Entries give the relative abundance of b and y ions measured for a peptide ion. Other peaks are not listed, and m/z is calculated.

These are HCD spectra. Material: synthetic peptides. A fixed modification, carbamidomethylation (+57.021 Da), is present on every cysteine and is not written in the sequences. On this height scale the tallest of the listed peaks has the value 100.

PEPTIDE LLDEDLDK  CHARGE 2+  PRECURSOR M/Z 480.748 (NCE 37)
147.113  36 (y1); 227.175  19 (b2); 262.140  92 (y2); 342.202  5 (b3); 375.224  50 (y3)
490.251  35 (y4); 586.272  3 (b5); 619.293  32 (y5); 734.320  100 (y6); 847.404  42 (y7)

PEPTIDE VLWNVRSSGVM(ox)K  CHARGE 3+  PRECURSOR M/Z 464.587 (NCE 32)
147.113  16 (y1); 213.160  19 (b2); 294.148  16 (y2); 390.705  1 (y7++); 440.239  5 (y8++)
450.238  2 (y4); 497.261  21 (y9++); 537.270  2 (y5); 590.301  100 (y10++); 624.302  2 (y6)
646.843  33 (y11++); 780.403  2 (y7); 879.472  2 (y8); 993.515  6 (y9); 999.537  8 (b9)

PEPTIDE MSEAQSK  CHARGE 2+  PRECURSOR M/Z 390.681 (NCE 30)
147.113  9 (y1); 219.080  9 (b2); 234.145  22 (y2); 362.203  8 (y3); 433.241  33 (y4)
562.283  28 (y5); 649.315  100 (y6)

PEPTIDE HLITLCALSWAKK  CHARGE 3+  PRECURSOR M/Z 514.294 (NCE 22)
147.113  28 (y1); 251.150  38 (b2); 275.208  5 (y2); 310.182  13 (y5++); 346.245  10 (y3)
364.234  5 (b3); 366.724  26 (y6++); 369.702  21 (b6++); 402.242  23 (y7++); 405.221  23 (b7++)
461.763  13 (b8++); 465.282  26 (b4); 482.258  41 (y8++); 505.279  23 (b9++); 532.324  31 (y4)
578.366  38 (b5); 589.324  13 (y10++); 619.356  95 (y5); 645.866  100 (y11++); 702.408  41 (y12++)
732.440  46 (y6); 738.397  18 (b6); 803.477  41 (y7); 809.434  49 (b7); 922.518  5 (b8)
963.508  15 (y8); 1266.666  5 (b11)

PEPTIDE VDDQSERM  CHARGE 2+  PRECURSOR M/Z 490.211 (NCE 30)
215.103  26 (b2); 306.159  9 (y2); 330.130  10 (b3); 435.202  11 (y3); 522.234  44 (y4)
650.293  33 (y5); 765.320  63 (y6); 880.346  100 (y7)

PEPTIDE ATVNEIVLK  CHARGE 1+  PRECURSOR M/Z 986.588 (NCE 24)
359.265  42 (y3); 472.349  36 (y4); 515.246  45 (b5); 601.392  14 (y5); 628.330  79 (b6)
715.435  16 (y6); 727.398  100 (b7); 840.483  46 (b8)

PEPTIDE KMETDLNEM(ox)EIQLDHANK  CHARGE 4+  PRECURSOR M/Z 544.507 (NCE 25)
147.113  4 (y1); 235.130  2 (y4++); 260.143  4 (b2); 261.156  5 (y2); 292.643  3 (y5++)
303.134  2 (b5++); 332.193  4 (y3); 349.185  5 (y6++); 359.676  2 (b6++); 389.185  11 (b3)
405.533  7 (y10+++); 413.214  14 (y7++); 416.697  4 (b7++); 448.547  7 (y11+++); 469.252  7 (y4)
469.756  35 (y8++); 481.218  11 (b8++); 486.561  12 (y12+++); 490.233  8 (b4); 524.256  39 (y13+++)
534.278  58 (y9++); 554.736  3 (b9++); 584.279  11 (y5); 605.260  100 (b5); 607.795  60 (y10++)
619.257  2 (b10++); 672.317  40 (y11++); 697.363  17 (y6); 718.344  51 (b6); 729.338  29 (y12++)
785.880  3 (y13++); 825.421  14 (y7); 832.387  20 (b7); 938.505  5 (y8); 961.430  7 (b8)
1067.548  3 (y9)

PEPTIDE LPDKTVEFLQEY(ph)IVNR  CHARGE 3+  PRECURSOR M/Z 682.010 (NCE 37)
175.119  29 (y1); 211.144  6 (b2); 289.162  50 (y2); 326.171  5 (b3); 388.230  60 (y3)
392.216  3 (b7++); 454.266  12 (b4); 465.750  8 (b8++); 501.226  3 (y7++); 501.314  44 (y4)
522.292  2 (b9++); 555.314  8 (b5); 654.382  9 (b6); 744.344  96 (y5); 745.358  20 (y11++)
783.425  36 (b7); 859.929  2 (y13++); 873.387  100 (y6); 917.443  2 (y14++); 930.493  66 (b8)
965.969  3 (y15++); 1001.445  10 (y7); 1043.577  18 (b9); 1114.529  15 (y8); 1171.636  2 (b10)
1261.598  8 (y9); 1390.640  3 (y10); 1489.709  4 (y11)

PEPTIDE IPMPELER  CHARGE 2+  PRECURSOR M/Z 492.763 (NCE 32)
175.119  5 (y1); 211.144  13 (b2); 322.174  22 (y5++); 342.185  2 (b3); 387.694  4 (y6++)
417.246  4 (y3); 436.221  23 (y7++); 546.288  3 (y4); 643.341  100 (y5); 774.381  23 (y6)
871.434  21 (y7)